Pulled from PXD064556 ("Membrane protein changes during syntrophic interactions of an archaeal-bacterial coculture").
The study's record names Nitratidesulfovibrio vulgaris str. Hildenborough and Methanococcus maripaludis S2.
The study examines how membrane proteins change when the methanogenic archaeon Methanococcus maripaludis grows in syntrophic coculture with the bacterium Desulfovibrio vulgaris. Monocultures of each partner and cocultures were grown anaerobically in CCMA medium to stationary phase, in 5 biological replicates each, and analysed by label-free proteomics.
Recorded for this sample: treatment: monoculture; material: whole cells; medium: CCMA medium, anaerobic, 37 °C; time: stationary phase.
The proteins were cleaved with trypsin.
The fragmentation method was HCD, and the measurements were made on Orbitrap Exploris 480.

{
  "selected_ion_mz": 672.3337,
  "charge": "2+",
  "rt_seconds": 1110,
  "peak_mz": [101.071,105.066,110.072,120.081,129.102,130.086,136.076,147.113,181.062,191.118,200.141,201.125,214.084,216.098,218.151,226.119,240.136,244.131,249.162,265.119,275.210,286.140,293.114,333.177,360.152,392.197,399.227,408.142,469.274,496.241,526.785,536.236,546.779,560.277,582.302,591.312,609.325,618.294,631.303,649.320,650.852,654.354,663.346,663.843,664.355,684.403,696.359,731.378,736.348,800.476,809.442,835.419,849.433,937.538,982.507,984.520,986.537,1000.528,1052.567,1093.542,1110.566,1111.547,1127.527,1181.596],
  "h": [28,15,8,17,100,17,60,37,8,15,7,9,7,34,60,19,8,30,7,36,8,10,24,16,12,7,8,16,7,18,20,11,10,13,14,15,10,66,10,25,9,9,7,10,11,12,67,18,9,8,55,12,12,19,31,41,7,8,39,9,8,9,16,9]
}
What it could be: no peptide assigned